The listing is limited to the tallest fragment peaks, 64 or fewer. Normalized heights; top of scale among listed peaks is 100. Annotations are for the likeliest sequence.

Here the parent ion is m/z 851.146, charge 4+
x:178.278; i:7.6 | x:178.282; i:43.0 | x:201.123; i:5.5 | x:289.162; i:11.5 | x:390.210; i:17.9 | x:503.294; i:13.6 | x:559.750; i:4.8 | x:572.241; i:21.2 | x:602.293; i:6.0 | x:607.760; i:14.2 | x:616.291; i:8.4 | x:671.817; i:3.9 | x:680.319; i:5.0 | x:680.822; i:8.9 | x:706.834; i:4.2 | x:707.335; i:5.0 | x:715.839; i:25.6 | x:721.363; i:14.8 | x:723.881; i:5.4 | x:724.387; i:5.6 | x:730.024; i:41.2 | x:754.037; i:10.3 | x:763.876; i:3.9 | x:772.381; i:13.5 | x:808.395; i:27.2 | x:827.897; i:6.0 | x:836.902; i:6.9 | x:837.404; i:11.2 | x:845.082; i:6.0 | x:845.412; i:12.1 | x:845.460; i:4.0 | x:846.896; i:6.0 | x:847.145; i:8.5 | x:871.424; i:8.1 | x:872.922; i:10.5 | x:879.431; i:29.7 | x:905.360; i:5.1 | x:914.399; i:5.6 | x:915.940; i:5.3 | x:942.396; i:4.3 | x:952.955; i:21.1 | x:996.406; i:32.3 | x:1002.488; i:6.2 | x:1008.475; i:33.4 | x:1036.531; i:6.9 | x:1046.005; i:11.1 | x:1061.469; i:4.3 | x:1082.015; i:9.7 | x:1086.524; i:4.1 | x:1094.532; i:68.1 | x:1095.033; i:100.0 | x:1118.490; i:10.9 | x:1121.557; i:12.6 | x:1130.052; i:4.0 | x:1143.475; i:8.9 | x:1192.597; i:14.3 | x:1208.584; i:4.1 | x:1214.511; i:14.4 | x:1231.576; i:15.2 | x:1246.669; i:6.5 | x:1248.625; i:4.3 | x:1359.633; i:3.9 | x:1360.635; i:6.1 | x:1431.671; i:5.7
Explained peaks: 201.12 [y2-17], 572.24 [b9(2+)], 607.76 [b10(2+)], 730.02 [y19(3+)], 845.41 [y22(3+)], 846.90 [prec-17(4+)], 847.15 [prec-17(4+) M+1], 871.42 [y15(2+)], 952.96 [y16(2+)], 996.41 [b8], 1002.49 [y17(2+)], 1036.53 [y9], 1046.01 [y18(2+)], 1094.53 [y19(2+)], 1095.03 [y19(2+) M+1], 1130.05 [y20(2+)], 1143.48 [b9], 1214.51 [b10], 1246.67 [y11]
Leading candidate: [Gln->pyro-Glu]-QPDWDKDQFAPSVYDENHPIGEIYQDIAK
Chance of being right: 90%
Theoretical neutral mass: 3400.5524 Da; Explained intensity: 46%; Backbone bonds with an ion: 10 of 28; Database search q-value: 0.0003; Protein match: Iron-sulfur cluster carrier protein (salA, P50863); Location: 314-342; Organism: Bacillus subtilis; Neutral mass: 3400.555 Da

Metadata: Sample species: Bacillus subtilis subsp. subtilis str. 168. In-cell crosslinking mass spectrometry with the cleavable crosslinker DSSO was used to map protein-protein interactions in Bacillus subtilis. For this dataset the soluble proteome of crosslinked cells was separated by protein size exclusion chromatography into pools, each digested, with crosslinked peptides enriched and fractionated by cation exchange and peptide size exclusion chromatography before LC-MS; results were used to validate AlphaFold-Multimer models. Sample details: strain: 168; material: cells, soluble proteome; treatment: in-cell crosslinking with DSSO; extract: crosslinked peptides enriched by cation exchange and size exclusion chromatography. Digestion enzyme: trypsin. Which instrument? Orbitrap Fusion Lumos.